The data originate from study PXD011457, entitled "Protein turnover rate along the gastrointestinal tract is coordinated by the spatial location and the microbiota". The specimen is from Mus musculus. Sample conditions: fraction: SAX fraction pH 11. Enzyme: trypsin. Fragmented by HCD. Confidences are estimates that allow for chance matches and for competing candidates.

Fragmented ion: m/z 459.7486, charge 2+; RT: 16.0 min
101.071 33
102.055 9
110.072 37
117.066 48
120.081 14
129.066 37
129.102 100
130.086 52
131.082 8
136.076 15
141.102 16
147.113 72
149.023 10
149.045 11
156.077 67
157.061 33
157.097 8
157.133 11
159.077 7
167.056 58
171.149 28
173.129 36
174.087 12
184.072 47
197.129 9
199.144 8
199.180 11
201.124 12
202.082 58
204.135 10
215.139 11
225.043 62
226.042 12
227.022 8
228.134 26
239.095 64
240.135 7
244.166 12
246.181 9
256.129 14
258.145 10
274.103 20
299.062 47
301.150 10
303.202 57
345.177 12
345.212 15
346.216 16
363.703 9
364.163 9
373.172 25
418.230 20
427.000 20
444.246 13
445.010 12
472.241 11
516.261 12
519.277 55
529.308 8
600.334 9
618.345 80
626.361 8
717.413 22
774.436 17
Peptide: [Carbamidomethyl]-SGVVTDGVK - probable
Modifications: carbamidomethylation on the N-terminus
Monoisotopic mass: 917.4818 Da
Error: +0.9 ppm
Precursor neutral mass: 917.483 Da
Order taken from the database: none
Interpreted peaks: [(117.066, "a1"), (129.102, "y1-H2O"), (130.086, "y1-NH3"), (147.113, "y1"), (174.087, "a2"), (184.072, "b2-H2O"), (202.082, "b2"), (246.181, "y2"), (274.103, "internal TDG"), (301.150, "b3"), (303.202, "y3"), (373.172, "internal VTDG"), (418.230, "y4"), (519.277, "y5"), (600.334, "y6-H2O"), (618.345, "y6"), (717.413, "y7"), (774.436, "y8")]